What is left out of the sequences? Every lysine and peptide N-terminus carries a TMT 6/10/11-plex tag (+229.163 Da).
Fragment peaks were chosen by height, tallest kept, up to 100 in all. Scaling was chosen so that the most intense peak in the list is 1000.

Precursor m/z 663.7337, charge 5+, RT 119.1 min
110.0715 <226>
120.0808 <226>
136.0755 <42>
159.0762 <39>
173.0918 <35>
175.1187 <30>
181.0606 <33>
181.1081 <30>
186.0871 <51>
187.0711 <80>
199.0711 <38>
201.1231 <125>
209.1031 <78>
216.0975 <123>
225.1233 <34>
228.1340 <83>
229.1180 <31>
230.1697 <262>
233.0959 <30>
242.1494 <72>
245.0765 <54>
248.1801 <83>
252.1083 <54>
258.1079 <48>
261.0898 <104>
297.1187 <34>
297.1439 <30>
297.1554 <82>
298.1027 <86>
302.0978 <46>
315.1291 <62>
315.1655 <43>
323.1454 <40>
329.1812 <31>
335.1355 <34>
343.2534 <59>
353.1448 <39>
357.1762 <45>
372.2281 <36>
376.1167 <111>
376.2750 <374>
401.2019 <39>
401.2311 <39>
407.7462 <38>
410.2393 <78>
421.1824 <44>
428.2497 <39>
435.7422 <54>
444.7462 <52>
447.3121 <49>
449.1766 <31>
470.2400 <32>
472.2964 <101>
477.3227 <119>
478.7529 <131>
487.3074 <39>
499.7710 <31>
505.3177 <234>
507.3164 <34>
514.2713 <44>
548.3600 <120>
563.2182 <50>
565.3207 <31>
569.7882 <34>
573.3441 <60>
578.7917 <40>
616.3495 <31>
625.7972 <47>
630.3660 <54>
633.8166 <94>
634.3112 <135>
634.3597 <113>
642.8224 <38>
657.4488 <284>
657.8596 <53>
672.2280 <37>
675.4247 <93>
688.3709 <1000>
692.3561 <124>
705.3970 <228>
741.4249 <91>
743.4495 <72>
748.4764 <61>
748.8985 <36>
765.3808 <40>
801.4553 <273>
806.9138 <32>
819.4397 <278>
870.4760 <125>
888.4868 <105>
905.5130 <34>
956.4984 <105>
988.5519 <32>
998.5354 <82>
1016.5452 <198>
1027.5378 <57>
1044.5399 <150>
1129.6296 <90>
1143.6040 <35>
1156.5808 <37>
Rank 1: LETDISQLQGEMEDIVQEAHNAEEK - confident
Modifications: only the fixed ones
Chemical formula: C134[13C]8H230N34[15N]2O52S
Theoretical neutral mass: 3313.6390 Da
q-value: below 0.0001
Protein's organism: Equus caballus
Neutral mass: 3313.632 Da
Residues the ladder does not order: Q9-D14
Peak labels:
376.2750 → y1
505.3177 → y2
634.3597 → y3
705.3970 → y4
819.4397 → y5
956.4984 → y6
478.7529 → y6²⁺
1027.5378 → y7
514.2713 → y7²⁺
1156.5808 → y8
578.7917 → y8²⁺
642.8224 → y9²⁺
692.3561 → y10²⁺
748.8985 → y11²⁺
343.2534 → b1
472.2964 → b2
573.3441 → b3
688.3709 → b4
801.4553 → b5
888.4868 → b6
1016.5452 → b7
1129.6296 → b8
487.3074 → y2-H2O
616.3495 → y3-H2O
470.2400 → y6-NH3²⁺
569.7882 → y8-H2O²⁺
633.8166 → y9-H2O²⁺
634.3112 → y9-NH3²⁺
870.4760 → b6-H2O
998.5354 → b7-H2O
988.5519 → a7
159.0762 → internal GE-CO
181.1081 → internal AH-CO
186.0871 → internal QG
187.0711 → internal GE
201.1231 → internal IS
209.1031 → internal AH
216.0975 → internal SQ
228.1340 → internal VQ
229.1180 → internal DI
233.0959 → internal EM-CO
242.1494 → internal QL
245.0765 → internal ED
252.1083 → internal HN
258.1079 → internal QE
261.0898 → internal EM
297.1187 → internal QGE-H2O
315.1291 → internal QGE
323.1454 → internal AHN
329.1812 → internal ISQ
357.1762 → internal VQE
376.1167 → internal MED
110.0715 → imm H
230.1697 → whole tag

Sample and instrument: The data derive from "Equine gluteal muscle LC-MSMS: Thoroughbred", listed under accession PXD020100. Sample species: Equus caballus. The sample: strain: Thoroughbred; material: gluteus medius muscle; mixed groups: 5 RER-susceptible and 5 control horses in one TMT11 multiplex. Digestion enzyme: trypsin. Measured on Q Exactive HF.